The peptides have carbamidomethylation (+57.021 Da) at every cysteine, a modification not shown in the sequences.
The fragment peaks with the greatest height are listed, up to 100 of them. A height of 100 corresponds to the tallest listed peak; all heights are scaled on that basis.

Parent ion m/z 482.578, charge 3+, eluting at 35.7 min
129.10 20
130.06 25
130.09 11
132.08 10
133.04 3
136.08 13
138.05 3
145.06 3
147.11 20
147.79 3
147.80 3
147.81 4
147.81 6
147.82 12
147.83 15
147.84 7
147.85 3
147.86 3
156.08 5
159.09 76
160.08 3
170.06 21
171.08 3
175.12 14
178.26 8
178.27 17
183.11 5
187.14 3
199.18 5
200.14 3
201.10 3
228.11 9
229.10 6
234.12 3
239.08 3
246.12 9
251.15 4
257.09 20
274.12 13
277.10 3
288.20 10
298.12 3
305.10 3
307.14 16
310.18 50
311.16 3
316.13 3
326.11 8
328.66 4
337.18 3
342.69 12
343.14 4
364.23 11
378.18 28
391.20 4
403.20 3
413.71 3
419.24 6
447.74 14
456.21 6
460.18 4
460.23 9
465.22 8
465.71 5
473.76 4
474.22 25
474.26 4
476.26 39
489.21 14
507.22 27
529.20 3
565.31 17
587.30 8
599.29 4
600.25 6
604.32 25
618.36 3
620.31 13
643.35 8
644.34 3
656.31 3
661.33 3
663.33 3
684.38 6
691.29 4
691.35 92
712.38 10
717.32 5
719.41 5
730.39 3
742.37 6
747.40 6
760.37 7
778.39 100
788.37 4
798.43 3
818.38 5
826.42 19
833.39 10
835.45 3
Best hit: IIHSGGFNLEACK
Match confidence: 99%
Competing matches: none found
Mods: only the fixed ones
Monoisotopic mass: 1444.7133 Da
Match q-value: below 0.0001
Observed mass: 1444.712 Da
Residues whose order the peaks leave open: I1-H3, S4-G6
Peak assignments: 129.10 -> y1-18 | 130.09 -> y1-17 | 133.04 -> imm. C(cam) | 147.11 -> y1 | 199.18 -> a2 | 307.14 -> y2 | 364.23 -> b3 | 378.18 -> y3 | 413.71 -> b8^2 | 489.21 -> y4-18 | 507.22 -> y4 | 565.31 -> b6 | 620.31 -> y5 | 684.38 -> a7 | 712.38 -> b7 | 717.32 -> y6-17 | 798.43 -> a8 | 826.42 -> b8
Probable second peptide in the scan: WSSQGMLR (2+), giving 175.12 -> y1 | 274.12 -> b2 | 288.20 -> y2 | 419.24 -> y3 | 476.26 -> y4 | 604.32 -> y5 | 691.35 -> y6 | 778.39 -> y7

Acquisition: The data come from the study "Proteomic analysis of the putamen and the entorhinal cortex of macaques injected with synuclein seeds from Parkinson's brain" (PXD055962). The sample: organism: Papio (baboon). The proteins had been digested by trypsin. Note that the data were acquired on Orbitrap Fusion Lumos with HCD fragmentation.